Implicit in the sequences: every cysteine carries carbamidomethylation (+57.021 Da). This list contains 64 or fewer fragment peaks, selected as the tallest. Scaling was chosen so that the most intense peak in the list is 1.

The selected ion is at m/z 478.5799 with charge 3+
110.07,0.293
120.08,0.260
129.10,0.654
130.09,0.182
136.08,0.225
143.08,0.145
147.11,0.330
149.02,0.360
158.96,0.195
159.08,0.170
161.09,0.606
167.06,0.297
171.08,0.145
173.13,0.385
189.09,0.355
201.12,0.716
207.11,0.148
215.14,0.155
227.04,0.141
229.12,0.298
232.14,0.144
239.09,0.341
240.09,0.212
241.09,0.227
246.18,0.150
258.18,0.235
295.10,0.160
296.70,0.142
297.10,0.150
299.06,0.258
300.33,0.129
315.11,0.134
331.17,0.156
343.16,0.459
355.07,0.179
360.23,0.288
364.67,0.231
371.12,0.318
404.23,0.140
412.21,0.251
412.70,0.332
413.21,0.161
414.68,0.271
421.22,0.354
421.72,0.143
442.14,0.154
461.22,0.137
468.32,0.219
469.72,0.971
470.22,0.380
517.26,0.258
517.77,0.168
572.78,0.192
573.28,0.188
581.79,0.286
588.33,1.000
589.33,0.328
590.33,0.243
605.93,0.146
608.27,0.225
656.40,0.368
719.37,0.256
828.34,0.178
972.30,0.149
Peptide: ASLENSLEETKGR, 90% / [Acetyl]-SGATTGAPGSKTGTAK, 5%
Different peptides fit this precursor.
Error: +1.5 ppm; Bonds covered: 6 of 12; Precursor neutral mass: 1432.718 Da; Order not shown by the fragments: A1-S2, N5-L7, T10-K11, G12-R13
Peak identities (top candidate): {"y3 or y6^2": 360.23, "y10^2": 581.79, "y9^2": 517.26, "y6": 719.37, "b2": 158.96, "y2-NH3": 215.14, "y2": 232.14, "y4": 461.22}

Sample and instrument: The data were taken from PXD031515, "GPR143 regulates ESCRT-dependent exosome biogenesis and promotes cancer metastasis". Source organism: Homo sapiens. The measurements were made on Q Exactive. Fragment tolerance: 0.5 m/z.